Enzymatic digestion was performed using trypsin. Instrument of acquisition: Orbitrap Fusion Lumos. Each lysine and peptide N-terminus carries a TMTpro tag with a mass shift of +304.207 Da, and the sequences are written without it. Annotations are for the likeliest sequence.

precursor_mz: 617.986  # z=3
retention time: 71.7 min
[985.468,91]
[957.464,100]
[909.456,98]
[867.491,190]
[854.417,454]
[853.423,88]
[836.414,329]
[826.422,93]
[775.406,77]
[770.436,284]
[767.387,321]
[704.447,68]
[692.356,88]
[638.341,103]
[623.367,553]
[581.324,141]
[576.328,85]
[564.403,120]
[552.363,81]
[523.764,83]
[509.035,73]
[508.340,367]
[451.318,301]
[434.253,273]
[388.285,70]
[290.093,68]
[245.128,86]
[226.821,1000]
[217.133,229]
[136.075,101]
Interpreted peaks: y1 +K (451.318), y2 +G (508.340), y3 +D (623.367), y4 +F (770.436), y5 +P (867.491), b1 +E (434.253), b2 +F (581.324), b3 +G (638.341), b4 +E (767.387), b5 +S (854.417), b6 +M (985.468), b5-H2O (836.414), a5 (826.422), a6 (957.464), int. PF-CO (217.133), int. PF (245.128)
Candidate: EFGESMPFDGK
Match confidence: 0.99
Formula: C71[13C]14H128N14[15N]4O25S
Calculated mass: 1850.9370 Da
Intensity explained: 65%
Bonds covered: 10 of 10
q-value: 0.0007
Neutral mass: 1850.936 Da
Residues the ladder does not order: none